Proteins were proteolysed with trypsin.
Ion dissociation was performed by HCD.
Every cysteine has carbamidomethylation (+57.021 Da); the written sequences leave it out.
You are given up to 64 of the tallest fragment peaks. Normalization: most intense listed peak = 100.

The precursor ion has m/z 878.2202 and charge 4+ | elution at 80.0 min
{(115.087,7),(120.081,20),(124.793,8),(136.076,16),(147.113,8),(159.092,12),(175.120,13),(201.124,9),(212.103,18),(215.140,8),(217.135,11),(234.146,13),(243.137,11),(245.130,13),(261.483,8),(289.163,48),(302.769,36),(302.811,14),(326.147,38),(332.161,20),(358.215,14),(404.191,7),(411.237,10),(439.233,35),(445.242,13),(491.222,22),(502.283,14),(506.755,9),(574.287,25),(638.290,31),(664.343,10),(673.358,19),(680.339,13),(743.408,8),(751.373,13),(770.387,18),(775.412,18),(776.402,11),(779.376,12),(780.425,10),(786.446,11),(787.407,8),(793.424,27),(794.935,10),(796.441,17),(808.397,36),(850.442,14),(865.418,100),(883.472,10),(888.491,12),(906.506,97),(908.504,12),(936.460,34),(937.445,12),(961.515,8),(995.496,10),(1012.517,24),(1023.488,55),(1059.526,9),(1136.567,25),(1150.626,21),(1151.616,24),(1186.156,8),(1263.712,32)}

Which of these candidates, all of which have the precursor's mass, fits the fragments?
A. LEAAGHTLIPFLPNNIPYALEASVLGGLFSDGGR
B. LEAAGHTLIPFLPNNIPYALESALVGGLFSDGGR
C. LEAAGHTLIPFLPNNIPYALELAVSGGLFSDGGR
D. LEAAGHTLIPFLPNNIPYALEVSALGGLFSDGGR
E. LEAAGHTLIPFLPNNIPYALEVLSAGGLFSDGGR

Answer: E (LEAAGHTLIPFLPNNIPYALEVLSAGGLFSDGGR). Matched ions (b and y): 17 for A, 17 for B, 17 for C, 18 for D and 20 for E.

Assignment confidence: near certain
Labelled peaks:
ion	m/z
y(1)	175.12
y(3)	289.16
y(4)	404.19
y(5)	491.22
y(6)	638.29
y(7)	751.37
y(8)	808.40
y(9)	865.42
y(10)	936.46
y(11)	1023.49
y(12)	1136.57
y(19)^2	961.52
b(2)	243.14
b(7)	680.34
b(8)	793.42
b(9)	906.51
b(10)^2	502.28
b(11)	1150.63
b(12)	1263.71
b(15)^2	794.94
b(8)-H2O	775.41
b(9)-H2O	888.49
a(2)	215.14
int(LS)	201.12
int(PN)	212.10
int(PF-CO)	217.14
int(PF)	245.13
int(PNN)	326.15
int(PYA)	332.16
int(IPF)	358.22
int(LPNN)	439.23
int(IPYA)	445.24
int(PYALE)	574.29
int(PYALEV)	673.36
imm F	120.08
imm Y	136.08